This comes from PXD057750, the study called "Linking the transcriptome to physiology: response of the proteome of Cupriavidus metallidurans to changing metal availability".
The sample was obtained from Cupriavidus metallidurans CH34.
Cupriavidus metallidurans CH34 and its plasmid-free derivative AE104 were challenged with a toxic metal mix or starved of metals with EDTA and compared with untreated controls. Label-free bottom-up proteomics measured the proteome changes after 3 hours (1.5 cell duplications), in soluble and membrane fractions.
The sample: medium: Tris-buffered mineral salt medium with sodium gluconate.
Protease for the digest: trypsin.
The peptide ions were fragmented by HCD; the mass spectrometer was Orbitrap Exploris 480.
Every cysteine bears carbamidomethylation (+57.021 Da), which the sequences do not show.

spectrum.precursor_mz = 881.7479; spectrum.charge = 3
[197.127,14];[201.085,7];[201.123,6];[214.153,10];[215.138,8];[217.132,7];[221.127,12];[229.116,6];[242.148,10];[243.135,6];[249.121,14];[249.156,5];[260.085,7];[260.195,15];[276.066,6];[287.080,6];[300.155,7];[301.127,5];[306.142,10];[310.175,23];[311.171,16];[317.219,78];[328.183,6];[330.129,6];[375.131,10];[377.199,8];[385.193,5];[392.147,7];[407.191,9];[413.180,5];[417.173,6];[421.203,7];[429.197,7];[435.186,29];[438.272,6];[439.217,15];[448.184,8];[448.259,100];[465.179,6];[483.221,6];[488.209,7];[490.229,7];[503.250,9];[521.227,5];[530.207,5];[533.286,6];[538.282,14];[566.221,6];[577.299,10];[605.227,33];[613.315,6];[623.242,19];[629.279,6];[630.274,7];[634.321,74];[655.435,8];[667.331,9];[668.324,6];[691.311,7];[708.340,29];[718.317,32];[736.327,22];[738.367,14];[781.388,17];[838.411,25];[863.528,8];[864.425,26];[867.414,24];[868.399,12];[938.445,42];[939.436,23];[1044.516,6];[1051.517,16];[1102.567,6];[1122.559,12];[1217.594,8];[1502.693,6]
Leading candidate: GLKPVNWCFDCGSALAEAEVEYK, secure
Modifications: only the fixed ones
Calculated monoisotopic mass: 2642.2145 Da
Share of listed intensity explained: 17%
Bond coverage: 11 of 22
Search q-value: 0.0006
From protein: Isoleucine--tRNA ligase (ileS, Q1LJB8)
Protein positions: 186-208
Observed mass: 2642.222 Da
Order not fixed by the main ion series: G1-F9, C11-S13, Y22-K23
Peak annotations: y2 310.175, y3-H2O 421.203, y3 439.217, y4 538.282, y5 667.331, y6 738.367, y7 867.414, y8 938.445, y9 1051.517, b9 1102.567, y10 1122.559, b10 1217.594